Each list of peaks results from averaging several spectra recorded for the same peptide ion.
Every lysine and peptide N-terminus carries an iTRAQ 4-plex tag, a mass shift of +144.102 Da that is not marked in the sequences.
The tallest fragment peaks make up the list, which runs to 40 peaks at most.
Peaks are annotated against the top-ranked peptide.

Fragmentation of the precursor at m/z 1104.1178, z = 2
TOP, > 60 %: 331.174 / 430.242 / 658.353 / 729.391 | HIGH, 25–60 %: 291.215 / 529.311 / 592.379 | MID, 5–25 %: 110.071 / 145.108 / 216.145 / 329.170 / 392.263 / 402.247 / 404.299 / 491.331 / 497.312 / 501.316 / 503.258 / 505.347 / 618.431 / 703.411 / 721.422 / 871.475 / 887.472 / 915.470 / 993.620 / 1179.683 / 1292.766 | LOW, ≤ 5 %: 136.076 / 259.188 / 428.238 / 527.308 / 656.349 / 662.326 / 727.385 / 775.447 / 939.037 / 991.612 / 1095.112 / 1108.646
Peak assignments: y(1) at 291.22, y(2) at 404.30, y(3) at 491.33, y(4) at 592.38, y(5) at 721.42, y(6) at 993.62, y(7) at 1108.65, y(8) at 1179.68, y(9) at 1292.77, y(11)++ at 775.45, y(14)++ at 939.04, b(1) at 216.15, b(2) at 331.17, b(3) at 430.24, b(4) at 529.31, b(5) at 658.35, b(6) at 729.39, b(7) at 915.47, y(5)-H2O at 703.41, a(3) at 402.25, a(4) at 501.32, a(7) at 887.47, prec-H2O++ at 1095.11, cleaved tag at 145.11
Candidates, best first: {"ADVVEAWIADKETSLK": 0.99}
Modified residues: only the fixed ones
Formula: C91[13C]9H163N22[15N]3O30
Calculated monoisotopic mass: 2206.2211 Da

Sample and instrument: Sample species: Plasmodium falciparum. Fragment ions were generated by HCD.